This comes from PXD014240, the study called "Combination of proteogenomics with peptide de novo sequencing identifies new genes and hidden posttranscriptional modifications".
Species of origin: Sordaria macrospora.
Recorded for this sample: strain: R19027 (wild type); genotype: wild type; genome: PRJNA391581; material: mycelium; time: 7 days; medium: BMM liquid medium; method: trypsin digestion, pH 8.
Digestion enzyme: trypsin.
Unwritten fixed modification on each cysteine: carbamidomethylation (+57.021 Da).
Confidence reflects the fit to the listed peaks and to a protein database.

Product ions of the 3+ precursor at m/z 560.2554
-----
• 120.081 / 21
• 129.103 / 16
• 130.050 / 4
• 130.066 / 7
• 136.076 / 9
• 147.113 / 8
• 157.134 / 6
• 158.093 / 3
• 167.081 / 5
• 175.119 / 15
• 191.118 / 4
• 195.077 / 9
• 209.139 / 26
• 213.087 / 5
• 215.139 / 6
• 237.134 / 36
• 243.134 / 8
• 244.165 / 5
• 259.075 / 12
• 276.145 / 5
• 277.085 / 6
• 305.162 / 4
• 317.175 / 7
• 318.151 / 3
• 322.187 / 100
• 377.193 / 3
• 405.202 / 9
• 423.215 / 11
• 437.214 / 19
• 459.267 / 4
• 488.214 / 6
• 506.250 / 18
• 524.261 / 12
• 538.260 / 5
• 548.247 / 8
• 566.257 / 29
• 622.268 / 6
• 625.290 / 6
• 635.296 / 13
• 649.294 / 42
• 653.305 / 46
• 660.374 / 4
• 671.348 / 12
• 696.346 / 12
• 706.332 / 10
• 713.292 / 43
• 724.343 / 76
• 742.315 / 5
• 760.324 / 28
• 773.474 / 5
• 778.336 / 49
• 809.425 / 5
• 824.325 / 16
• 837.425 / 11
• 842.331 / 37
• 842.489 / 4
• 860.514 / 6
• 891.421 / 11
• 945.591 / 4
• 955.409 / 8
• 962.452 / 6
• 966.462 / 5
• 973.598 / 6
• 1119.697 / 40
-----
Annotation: 175.12: y1, 322.19: y2, 437.21: y3, 566.26: y4, 713.29: y5, 842.33: y6, 237.13: b2, 423.22: b3, 524.26: b4, 653.31: b5, 724.34: b6, 837.43: b7, 966.46: b8, 158.09: y1-NH3, 305.16: y2-NH3, 548.25: y4-H2O, 649.29: y5-CH4SO, 778.34: y6-CH4SO, 824.33: y6-H2O, 891.42: y7-CH4SO, 962.45: y8-CH4SO, 405.20: b3-H2O, 506.25: b4-H2O, 635.30: b5-H2O, 318.15: b5-H2O^2, 706.33: b6-H2O, 209.14: a2, 696.35: a6, 809.43: a7, 215.14: LE-CO internal, 243.13: LE internal, 259.08: EM(+15.99)-H2O internal, 277.09: EM(+15.99) internal, 488.21: WTEA internal, 120.08: imm. F
Best candidate: HVWTEALEM(+15.99)EDFR 0.99
Molecular formula: C74H107N19O24S
Theoretical neutral mass: 1677.7457 Da
Error: -0.8 ppm
Explained intensity: 76%
Bond coverage: 11 of 12
Protein match: MPN domain-containing protein (SMACR_01502, A0A8S8ZL55)
Order not fixed by the main ion series: H1-V2